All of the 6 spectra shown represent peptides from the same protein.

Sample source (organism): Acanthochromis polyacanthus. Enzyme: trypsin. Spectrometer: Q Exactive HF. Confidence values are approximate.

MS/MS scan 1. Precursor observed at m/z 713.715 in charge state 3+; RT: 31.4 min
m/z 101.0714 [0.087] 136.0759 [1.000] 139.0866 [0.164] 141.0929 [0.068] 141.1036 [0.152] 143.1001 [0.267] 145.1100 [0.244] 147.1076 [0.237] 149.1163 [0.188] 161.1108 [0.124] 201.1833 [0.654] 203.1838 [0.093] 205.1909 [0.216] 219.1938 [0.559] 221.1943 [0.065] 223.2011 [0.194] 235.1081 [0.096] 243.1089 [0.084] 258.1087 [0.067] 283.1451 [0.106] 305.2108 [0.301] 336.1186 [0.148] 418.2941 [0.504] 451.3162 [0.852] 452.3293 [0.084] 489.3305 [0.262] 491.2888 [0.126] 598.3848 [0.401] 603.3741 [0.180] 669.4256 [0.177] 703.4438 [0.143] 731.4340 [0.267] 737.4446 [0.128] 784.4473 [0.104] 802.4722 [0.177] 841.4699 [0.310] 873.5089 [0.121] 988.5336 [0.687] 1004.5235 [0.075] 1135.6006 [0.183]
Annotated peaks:
m/z 451.3162: y1
m/z 598.3848: y2
m/z 669.4256: y3
m/z 784.4473: y4
m/z 841.4699: y5
m/z 1004.5235: y6
m/z 418.2941: b1
m/z 489.3305: b2
m/z 603.3741: b3
m/z 731.4340: b4
m/z 802.4722: b5
m/z 873.5089: b6
m/z 988.5336: b7
m/z 1135.6006: b8
m/z 243.1089: internal-NQ
m/z 258.1087: internal-AAD
m/z 336.1186: internal-YGD
m/z 101.0714: imm Q
m/z 136.0759: imm Y
m/z 305.2108: tag ion
Proposed peptide: [+304.2054]-LANQAADFYGDAFK[+304.2054]
Assignment confidence: 0.99

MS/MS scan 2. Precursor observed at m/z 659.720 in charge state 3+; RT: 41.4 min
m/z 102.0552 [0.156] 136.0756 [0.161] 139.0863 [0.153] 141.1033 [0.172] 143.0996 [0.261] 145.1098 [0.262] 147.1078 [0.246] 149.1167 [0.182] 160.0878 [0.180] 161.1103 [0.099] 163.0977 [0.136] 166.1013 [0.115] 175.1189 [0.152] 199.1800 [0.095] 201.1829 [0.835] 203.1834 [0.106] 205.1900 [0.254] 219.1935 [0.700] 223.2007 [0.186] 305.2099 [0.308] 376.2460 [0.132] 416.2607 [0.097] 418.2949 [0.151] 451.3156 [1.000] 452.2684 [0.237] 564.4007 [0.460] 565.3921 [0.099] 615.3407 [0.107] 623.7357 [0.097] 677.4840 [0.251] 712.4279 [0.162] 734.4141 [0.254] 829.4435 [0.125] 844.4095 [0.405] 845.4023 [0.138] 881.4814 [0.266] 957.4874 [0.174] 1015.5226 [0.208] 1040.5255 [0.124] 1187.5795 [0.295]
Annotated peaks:
m/z 451.3156: y1
m/z 564.4007: y2
m/z 677.4840: y3
m/z 615.3407: b2
m/z 844.4095: b4
m/z 957.4874: b5
m/z 1187.5795: b7
m/z 1040.5255: b6-H2O
m/z 102.0552: imm E
m/z 136.0756: imm Y
m/z 305.2099: tag ion
Proposed peptide: [+304.2054]-FYNDLTEILLK[+304.2054]
Assignment confidence: 0.99

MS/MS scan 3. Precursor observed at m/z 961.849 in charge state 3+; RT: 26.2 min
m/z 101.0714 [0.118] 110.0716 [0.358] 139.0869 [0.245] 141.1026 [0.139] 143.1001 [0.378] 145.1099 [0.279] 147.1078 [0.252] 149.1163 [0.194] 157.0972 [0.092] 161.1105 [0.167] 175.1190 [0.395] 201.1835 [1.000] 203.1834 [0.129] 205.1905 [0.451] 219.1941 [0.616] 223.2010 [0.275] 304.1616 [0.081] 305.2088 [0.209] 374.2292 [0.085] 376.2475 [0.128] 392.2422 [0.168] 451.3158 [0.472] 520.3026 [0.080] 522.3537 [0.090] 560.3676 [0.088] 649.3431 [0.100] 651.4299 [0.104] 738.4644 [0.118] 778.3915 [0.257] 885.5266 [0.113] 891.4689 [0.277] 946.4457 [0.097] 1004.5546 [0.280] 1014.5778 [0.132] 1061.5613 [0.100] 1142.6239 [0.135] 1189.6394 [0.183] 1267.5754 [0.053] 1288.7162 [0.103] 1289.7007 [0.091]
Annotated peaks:
m/z 451.3158: y1
m/z 651.4299: y3
m/z 738.4644: y4
m/z 885.5266: y5
m/z 1014.5778: y6
m/z 1142.6239: y7
m/z 392.2422: b1
m/z 520.3026: b2
m/z 649.3431: b3
m/z 778.3915: b4
m/z 891.4689: b5
m/z 1004.5546: b6
m/z 1061.5613: b7
m/z 1189.6394: b8
m/z 1288.7162: b9
m/z 101.0714: imm Q
m/z 110.0716: imm H
m/z 305.2088: tag ion
Proposed peptide: [+304.2054]-SQEELLGQVQTSHQEFSSLK[+304.2054]
Assignment confidence: 0.99

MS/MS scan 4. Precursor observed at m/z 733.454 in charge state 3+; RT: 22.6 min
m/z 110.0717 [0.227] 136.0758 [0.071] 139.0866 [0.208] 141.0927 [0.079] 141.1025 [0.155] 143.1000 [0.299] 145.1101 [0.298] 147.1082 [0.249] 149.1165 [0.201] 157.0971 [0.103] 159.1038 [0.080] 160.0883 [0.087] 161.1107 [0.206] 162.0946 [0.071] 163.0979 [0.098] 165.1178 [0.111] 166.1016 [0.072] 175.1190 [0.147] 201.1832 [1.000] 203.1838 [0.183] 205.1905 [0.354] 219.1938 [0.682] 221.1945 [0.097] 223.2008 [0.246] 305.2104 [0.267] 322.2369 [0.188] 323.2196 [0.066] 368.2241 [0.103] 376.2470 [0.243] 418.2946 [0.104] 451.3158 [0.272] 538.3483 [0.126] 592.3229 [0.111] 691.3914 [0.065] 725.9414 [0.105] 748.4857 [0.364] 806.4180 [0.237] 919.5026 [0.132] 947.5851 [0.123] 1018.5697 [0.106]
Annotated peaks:
m/z 451.3158: y1
m/z 538.3483: y2
m/z 748.4857: y4
m/z 376.2470: b1
m/z 592.3229: b3
m/z 691.3914: b4
m/z 806.4180: b5
m/z 919.5026: b6
m/z 1018.5697: b7
m/z 725.9414: b8++
m/z 305.2104: tag ion
Proposed peptide: [+304.2054]-ASEVDLVK[+304.2054]PLSK[+304.2054]
Assignment confidence: 0.99

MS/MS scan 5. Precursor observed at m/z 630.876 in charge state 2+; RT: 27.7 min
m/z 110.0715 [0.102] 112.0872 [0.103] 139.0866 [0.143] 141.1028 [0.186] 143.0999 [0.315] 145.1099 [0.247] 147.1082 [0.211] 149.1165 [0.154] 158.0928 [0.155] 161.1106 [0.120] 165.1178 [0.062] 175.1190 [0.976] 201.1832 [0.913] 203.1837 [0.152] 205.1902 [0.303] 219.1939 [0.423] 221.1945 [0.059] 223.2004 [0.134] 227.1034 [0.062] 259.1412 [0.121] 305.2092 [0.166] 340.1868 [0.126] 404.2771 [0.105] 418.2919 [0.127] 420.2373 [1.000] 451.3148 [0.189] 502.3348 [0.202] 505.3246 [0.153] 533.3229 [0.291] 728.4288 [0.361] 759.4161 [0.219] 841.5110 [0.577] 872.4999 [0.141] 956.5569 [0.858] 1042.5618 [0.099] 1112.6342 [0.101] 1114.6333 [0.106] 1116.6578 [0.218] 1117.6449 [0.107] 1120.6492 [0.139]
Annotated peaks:
m/z 175.1190: y1
m/z 502.3348: y4
m/z 728.4288: y6
m/z 841.5110: y7
m/z 420.2373: b1
m/z 533.3229: b2
m/z 759.4161: b4
m/z 872.4999: b5
m/z 158.0928: y1-NH3
m/z 259.1412: y2-NH3
m/z 505.3246: a2
m/z 227.1034: internal-PE
m/z 340.1868: internal-LPE
m/z 112.0872: imm R-NH3
m/z 305.2092: tag ion
Proposed peptide: [+304.2054]-DLPELLTR
Assignment confidence: 0.99

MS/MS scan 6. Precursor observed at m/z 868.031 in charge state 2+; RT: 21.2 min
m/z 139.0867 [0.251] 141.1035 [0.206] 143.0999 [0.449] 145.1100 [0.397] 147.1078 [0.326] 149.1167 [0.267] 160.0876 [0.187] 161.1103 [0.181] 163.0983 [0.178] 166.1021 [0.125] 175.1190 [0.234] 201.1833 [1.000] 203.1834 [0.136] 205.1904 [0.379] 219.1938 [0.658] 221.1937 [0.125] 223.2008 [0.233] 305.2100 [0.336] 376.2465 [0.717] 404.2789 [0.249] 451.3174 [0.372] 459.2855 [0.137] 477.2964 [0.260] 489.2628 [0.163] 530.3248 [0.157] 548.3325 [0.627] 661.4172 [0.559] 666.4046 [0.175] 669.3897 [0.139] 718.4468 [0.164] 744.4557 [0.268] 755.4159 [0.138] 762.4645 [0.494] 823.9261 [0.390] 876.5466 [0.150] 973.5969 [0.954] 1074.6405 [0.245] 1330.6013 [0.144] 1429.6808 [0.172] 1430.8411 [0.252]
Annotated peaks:
m/z 451.3174: y1
m/z 666.4046: y3
m/z 876.5466: y5
m/z 973.5969: y6
m/z 1074.6405: y7
m/z 376.2465: b1
m/z 477.2964: b2
m/z 548.3325: b3
m/z 661.4172: b4
m/z 762.4645: b5
m/z 459.2855: b2-H2O
m/z 530.3248: b3-H2O
m/z 744.4557: b5-H2O
m/z 305.2100: tag ion
Proposed peptide: [+304.2054]-ATAITPPLSQK[+304.2054]
Assignment confidence: 0.99

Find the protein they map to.
Programmed cell death 6-interacting protein (A0A3Q1FN14).

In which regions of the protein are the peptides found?
ASEVDLVKPLSK (12-23), LANQAADFYGDAFK (215-228), ATAITPPLSQK (344-354), DLPELLTR (443-450), SQEELLGQVQTSHQEFSSLK (625-644), FYNDLTEILLK (680-690).

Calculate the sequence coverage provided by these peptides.
The covered part amounts to 76 of 867 residues (9%).